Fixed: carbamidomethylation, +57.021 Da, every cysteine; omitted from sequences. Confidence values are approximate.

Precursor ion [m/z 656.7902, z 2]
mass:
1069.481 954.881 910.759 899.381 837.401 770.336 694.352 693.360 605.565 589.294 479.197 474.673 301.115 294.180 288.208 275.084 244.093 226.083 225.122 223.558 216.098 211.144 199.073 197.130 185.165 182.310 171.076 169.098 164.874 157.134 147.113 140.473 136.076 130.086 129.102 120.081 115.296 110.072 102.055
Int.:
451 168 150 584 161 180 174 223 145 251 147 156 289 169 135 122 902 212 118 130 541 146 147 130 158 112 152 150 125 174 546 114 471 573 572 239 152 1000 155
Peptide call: NEGIEESEMFK
Conf.: firm, 99%
Other candidates: -
Chemical formula: C55H85N13O22S
Calculated monoisotopic mass: 1311.5653 Da
Precursor mass error: +0.4 ppm
Bonds covered: 6 of 10
Measured neutral mass: 1311.566 Da
Peak assignments:
- E immonium, 102.06
- F immonium, 120.08
- y1-H2O, 129.10
- y1-NH3, 130.09
- y1, 147.11
- a2, 216.10
- b2-H2O, 226.08
- b2, 244.09
- y2, 294.18
- b3, 301.12
- y6, 770.34
- y7, 899.38
- y9, 1069.48

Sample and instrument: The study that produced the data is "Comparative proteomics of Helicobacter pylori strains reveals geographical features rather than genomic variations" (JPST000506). The sample: organism: Helicobacter pylori. Digestion: trypsin.